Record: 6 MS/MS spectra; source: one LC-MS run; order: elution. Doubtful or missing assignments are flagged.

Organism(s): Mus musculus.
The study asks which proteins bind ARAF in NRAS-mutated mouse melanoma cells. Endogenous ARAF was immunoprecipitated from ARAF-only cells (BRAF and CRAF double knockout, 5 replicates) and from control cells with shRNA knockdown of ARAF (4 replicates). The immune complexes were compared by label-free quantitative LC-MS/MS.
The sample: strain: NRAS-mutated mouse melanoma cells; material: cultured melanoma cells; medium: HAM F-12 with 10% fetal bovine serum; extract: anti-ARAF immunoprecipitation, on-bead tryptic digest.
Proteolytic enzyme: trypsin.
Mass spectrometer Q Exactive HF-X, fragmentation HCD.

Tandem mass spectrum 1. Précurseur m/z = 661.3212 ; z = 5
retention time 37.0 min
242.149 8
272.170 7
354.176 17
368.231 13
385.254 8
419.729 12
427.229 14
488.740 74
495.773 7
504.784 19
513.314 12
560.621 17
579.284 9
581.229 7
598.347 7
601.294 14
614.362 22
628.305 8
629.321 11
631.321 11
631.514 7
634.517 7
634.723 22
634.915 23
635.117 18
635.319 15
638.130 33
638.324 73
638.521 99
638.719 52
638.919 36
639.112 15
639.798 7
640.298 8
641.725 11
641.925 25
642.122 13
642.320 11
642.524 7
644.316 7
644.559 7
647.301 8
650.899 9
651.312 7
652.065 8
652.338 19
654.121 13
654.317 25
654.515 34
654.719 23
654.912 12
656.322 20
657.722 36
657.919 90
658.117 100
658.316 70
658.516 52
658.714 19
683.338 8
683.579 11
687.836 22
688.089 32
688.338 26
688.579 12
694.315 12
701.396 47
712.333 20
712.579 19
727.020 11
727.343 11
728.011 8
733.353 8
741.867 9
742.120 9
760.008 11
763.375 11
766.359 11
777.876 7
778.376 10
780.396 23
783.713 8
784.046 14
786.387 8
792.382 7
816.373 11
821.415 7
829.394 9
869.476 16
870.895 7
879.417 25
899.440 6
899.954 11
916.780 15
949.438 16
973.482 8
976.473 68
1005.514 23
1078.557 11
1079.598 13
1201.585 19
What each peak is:
ion	m/z
y(2)	272.170
y(3)	385.254
y(4)	513.314
y(5)	614.362
y(6)	701.396
y(7) 2+	419.729
y(9) 2+	504.784
y(15) 3+	560.621
b(2)	242.149
b(19) 3+	727.343
y(3)-NH3	368.231
y(7)-NH3	821.415
y(9)-H2O 2+	495.773
y(18)-NH3 2+	976.473
b(14)-H3PO4 2+	763.375
prec-H3PO4 5+	641.725
prec-H2O 5+	657.722
prec-NH3 5+	657.919
prec-H3PO4 5+ iso1	641.925
prec-H3PO4 5+ iso2	642.122
prec-H3PO4 5+ iso3	642.320
prec-NH3 5+ iso1	658.117
prec-NH3 5+ iso2	658.316
prec-NH3 5+ iso3	658.516
Candidate sequences: {"QLS[Phospho]KPLSERTNSSDSERSPDLGHSTQIPR": "35%", "QLSKPLS[Phospho]ERTNSSDSERSPDLGHSTQIPR": "10%", "QLSKPLSERTNS[Phospho]SDSERSPDLGHSTQIPR": "5%", "QLSKPLSERTNSS[Phospho]DSERSPDLGHSTQIPR": "5%"}
Measured neutral mass: 3301.570 Da

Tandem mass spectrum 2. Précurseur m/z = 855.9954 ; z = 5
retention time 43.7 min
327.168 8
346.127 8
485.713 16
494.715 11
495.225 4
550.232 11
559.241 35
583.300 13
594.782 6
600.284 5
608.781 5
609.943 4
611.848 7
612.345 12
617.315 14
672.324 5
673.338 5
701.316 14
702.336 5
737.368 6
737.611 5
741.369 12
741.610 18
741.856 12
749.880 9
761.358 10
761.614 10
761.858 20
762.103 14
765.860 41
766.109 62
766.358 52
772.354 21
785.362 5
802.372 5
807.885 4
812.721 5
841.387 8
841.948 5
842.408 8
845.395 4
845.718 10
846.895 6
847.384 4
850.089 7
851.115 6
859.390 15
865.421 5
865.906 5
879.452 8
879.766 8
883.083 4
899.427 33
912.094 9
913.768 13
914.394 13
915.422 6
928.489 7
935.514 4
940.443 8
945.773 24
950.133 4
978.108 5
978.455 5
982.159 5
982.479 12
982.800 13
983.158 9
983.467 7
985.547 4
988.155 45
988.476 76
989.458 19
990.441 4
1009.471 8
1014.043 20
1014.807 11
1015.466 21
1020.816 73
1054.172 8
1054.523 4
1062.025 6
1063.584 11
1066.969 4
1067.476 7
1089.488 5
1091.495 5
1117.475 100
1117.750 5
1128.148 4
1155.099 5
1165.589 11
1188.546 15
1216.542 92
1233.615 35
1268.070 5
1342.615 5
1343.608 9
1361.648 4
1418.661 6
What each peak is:
ion	m/z
y(7)	879.452
y(10)	1233.615
y(10) 2+	617.315
y(12) 2+	749.880
y(15) 2+	899.427
y(18) 2+	1066.969
y(22) 3+	845.395
y(23) 3+	883.083
y(24) 3+	912.094
y(25) 3+	945.773
y(26) 3+	988.476
y(27) 3+	1020.816
b(7)	701.316
b(8)	772.354
b(9)	859.390
b(10) 2+	494.715
b(11)	1117.475
b(11) 2+	559.241
b(12)	1216.542
b(12) 2+	608.781
b(18) 2+	915.422
y(12)-NH3 2+	741.369
b(9)-H2O	841.387
b(10)-H2O 2+	485.713
b(11)-H2O 2+	550.232
a(12)	1188.546
int(PQT)	327.168
int(SEE)	346.127
y(18) 2+ iso1	1067.476
Candidate sequences: {"TDRAGAEASEEVPQTSLSSARPGT[Phospho]PSDHQPQEATQFERK": "40%", "TDRAGAEASEEVPQTS[Phospho]LSSARPGTPSDHQPQEATQFERK": "15%", "TDRAGAEASEEVPQTSLSS[Phospho]ARPGTPSDHQPQEATQFERK": "10%", "TDRAGAEASEEVPQTSLS[Phospho]SARPGTPSDHQPQEATQFERK": "10%"}
Measured neutral mass: 4274.941 Da

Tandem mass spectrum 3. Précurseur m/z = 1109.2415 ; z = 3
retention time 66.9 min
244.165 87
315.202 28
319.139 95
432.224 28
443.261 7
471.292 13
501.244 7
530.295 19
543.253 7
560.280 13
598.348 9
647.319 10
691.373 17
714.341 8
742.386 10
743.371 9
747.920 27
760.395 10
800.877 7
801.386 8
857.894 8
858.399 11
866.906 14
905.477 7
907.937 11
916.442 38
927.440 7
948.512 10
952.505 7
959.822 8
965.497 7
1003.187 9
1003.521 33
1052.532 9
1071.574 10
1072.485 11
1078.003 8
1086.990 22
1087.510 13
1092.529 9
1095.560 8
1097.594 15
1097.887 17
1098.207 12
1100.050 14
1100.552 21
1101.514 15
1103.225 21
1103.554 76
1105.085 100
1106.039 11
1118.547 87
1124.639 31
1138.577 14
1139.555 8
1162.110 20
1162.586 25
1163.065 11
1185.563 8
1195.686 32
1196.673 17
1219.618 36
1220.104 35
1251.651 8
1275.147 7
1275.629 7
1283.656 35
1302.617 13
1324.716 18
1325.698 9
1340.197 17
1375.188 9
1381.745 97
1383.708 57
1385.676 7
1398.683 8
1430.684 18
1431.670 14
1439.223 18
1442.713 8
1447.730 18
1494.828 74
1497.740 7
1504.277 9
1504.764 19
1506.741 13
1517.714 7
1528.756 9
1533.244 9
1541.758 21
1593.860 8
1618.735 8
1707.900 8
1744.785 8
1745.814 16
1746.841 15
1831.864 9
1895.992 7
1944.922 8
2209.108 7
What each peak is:
ion	m/z
y(2)	244.165
y(3)	315.202
y(4)	443.261
y(18)	1895.992
y(18) 2+	948.512
y(22) 2+	1162.110
y(23) 2+	1219.618
y(24) 2+	1283.656
y(25) 2+	1340.197
y(26) 2+	1383.708
y(27) 2+	1447.730
y(28) 2+	1504.277
y(28) 3+	1003.187
b(3)	319.139
b(4)	432.224
b(5)	560.280
b(6)	647.319
b(7)	760.395
b(9)	1003.521
b(10)	1118.547
b(12)	1302.617
b(13)	1430.684
b(14)	1517.714
b(26) 2+	1385.676
b(29) 2+	1541.758
y(21)-H2O 2+	1095.560
y(24)-NH3 2+	1275.147
y(26)-NH3 2+	1375.188
y(27)-NH3 2+	1439.223
b(5)-NH3	543.253
b(7)-H2O	742.386
b(7)-NH3	743.371
b(10)-H2O	1100.552
b(10)-NH3	1101.514
b(21)-NH3 2+	1078.003
b(28)-NH3 2+	1497.740
b(29)-NH3 2+	1533.244
prec-H2O 3+	1103.225
prec-NH3 3+	1103.554
Candidate sequences: {"NGFIQSLKDDPSQSANVLGEAQKLNDLQAPK": "75%"}
Measured neutral mass: 3324.703 Da

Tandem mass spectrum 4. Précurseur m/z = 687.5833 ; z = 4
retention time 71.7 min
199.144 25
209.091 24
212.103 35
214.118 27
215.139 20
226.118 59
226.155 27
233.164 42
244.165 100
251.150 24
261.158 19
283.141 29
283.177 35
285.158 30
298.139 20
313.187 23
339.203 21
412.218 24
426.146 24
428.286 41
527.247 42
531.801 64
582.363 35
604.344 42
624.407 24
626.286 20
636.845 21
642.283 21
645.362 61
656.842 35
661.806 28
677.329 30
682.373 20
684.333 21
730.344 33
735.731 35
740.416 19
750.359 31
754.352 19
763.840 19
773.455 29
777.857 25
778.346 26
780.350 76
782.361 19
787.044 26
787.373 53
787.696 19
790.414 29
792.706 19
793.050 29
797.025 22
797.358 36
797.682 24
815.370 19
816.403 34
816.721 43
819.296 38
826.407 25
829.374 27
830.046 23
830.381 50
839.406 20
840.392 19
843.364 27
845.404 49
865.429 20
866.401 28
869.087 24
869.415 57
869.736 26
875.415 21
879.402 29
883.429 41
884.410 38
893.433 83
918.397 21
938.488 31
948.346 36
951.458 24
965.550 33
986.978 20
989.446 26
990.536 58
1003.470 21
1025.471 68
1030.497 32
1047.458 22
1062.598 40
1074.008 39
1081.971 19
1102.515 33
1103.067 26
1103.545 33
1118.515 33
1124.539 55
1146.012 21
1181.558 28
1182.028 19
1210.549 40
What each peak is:
ion	m/z
y(2)	244.165
y(5)	582.363
y(7)	740.416
y(9)	965.550
y(10)	1062.598
y(10) 2+	531.801
y(17) 2+	951.458
y(18) 2+	986.978
y(19) 2+	1030.497
y(20) 2+	1074.008
y(21) 2+	1124.539
b(3)	214.118
y(2)-H2O	226.155
y(16)-NH3 2+	893.433
b(4)-H2O	283.141
b(10)-NH3	829.374
Candidate sequences: {"AAASAQTSSAVETLPMMPPQSAPIQPK + a potassium ion in place of a proton (+37.956 Da) (site open)": "40%"}
Measured neutral mass: 2746.304 Da

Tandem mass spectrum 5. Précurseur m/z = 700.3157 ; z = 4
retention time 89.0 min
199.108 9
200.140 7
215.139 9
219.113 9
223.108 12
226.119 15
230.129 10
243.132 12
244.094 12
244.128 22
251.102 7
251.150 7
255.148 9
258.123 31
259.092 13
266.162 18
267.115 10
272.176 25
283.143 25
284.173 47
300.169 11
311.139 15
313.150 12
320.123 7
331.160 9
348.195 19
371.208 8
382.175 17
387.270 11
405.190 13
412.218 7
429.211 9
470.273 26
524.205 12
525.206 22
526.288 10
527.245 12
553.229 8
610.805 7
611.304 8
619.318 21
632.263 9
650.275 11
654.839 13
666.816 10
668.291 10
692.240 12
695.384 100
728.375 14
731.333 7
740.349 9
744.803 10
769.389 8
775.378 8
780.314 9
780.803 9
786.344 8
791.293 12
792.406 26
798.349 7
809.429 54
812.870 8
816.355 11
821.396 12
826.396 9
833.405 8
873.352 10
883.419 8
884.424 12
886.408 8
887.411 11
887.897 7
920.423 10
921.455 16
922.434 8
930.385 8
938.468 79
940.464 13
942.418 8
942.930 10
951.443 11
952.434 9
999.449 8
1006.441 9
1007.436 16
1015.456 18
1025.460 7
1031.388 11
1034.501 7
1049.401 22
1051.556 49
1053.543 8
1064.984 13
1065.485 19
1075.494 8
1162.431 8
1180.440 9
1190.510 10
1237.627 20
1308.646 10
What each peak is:
ion	m/z
y(2)	284.173
y(4)	470.273
y(6)	695.384
y(6) 2+	348.195
y(7)	809.429
y(8)	938.468
y(9)	1051.556
y(9) 2+	526.288
y(10)	1237.627
y(10) 2+	619.318
y(11) 2+	654.839
y(12) 2+	728.375
b(3)	244.128
b(4)	331.160
b(7)	668.291
b(10)	1049.401
b(11)	1180.440
y(2)-H2O	266.162
y(7)-NH3	792.406
y(8)-NH3	921.455
y(10)-NH3 2+	610.805
y(15)-H2O 2+	942.930
y(16)-H2O 2+	1007.436
b(3)-H2O	226.119
b(4)-H2O	313.150
b(7)-H2O	650.275
b(10)-H2O	1031.388
b(11)-H2O	1162.431
int(LE-CO)	215.139
int(FA)	219.113
int(SY-CO)	223.108
int(AW-CO)	230.129
int(LE)	243.132
int(EN)	244.094
int(SY)	251.102
int(AW)	258.123
int(WL-CO)	272.176
int(YF-CO)	283.143
int(WL)	300.169
int(YF)	311.139
int(AWL)	371.208
int(YFA)	382.175
int(FAW)	405.190
int(PQSV)	412.218
int(WLE)	429.211
y(10)-NH3 2+ iso1	611.304
Candidate sequences: {"SGVSSSYVEEMYFAWLENPQSVHK plus an aluminium ion in place of three protons (+23.958 Da), site not determined": "90%"}
Taxon: Mus musculus
Measured neutral mass: 2797.234 Da

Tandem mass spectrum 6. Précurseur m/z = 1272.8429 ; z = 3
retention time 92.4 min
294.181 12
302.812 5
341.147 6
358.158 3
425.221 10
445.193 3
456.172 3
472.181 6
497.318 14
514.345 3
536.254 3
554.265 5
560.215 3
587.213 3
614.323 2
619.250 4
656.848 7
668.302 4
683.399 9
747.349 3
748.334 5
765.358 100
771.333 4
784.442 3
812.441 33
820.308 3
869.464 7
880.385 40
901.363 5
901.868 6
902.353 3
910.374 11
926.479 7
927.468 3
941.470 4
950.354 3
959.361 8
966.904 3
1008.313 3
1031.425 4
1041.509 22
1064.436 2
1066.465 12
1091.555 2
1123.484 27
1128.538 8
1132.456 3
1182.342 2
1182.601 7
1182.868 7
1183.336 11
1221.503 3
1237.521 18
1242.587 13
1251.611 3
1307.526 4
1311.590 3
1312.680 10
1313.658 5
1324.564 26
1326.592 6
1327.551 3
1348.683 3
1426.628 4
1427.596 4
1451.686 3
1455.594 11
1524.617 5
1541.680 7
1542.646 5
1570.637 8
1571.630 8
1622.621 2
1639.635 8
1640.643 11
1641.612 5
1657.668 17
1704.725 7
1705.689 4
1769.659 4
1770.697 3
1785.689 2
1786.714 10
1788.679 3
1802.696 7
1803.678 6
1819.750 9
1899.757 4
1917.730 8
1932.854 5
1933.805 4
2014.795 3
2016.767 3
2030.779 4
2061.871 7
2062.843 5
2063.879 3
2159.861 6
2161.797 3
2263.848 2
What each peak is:
ion	m/z
y(2)	294.181
y(3)	425.221
y(4)	554.265
y(5)	668.302
y(6)	765.358
y(7)	880.385
y(8)	1066.465
y(9)	1123.484
y(10)	1237.521
y(11)	1324.564
y(12)	1455.594
y(13)	1570.637
y(14)	1657.668
y(15)	1786.714
y(16)	1899.757
y(17)	2014.795
b(4)	497.318
b(5)	683.399
b(6)	812.441
b(7)	869.464
b(8)	926.479
b(9)	1041.509
b(10)	1128.538
b(11)	1242.587
b(13)	1524.617
b(14)	1639.635
b(14) 2+	820.308
b(15)	1802.696
b(15) 2+	901.868
b(16)	1917.730
b(16) 2+	959.361
b(17)	2030.779
b(18)	2159.861
y(4)-H2O	536.254
y(6)-H2O	747.349
y(6)-NH3	748.334
y(11)-NH3	1307.526
y(14)-NH3	1640.643
y(15)-NH3	1769.659
b(12)-H3PO4	1311.590
b(13)-H3PO4	1426.628
b(14)-H3PO4	1541.680
b(14)-NH3	1622.621
b(14)-H3PO4 2+	771.333
b(15)-H3PO4	1704.725
b(15)-NH3	1785.689
b(16)-H3PO4	1819.750
b(16)-H3PO4 2+	910.374
b(16)-H2O 2+	950.354
b(17)-H3PO4	1932.854
b(17)-H3PO4 2+	966.904
b(18)-H3PO4	2061.871
b(18)-H3PO4 2+	1031.425
b(20)-H3PO4 2+	1132.456
a(6)	784.442
int(PNE)	341.147
int(DLE)	358.158
int(DLES)	445.193
int(DPNE)	456.172
int(PNEMF)	619.250
y(13) iso1	1571.630
Candidate sequences: {"VLQRWEGGDSNS[Phospho]DDYDLESDMSNGWDPNEMFK": "95%"}
Taxon: Mus musculus
Measured neutral mass: 3815.507 Da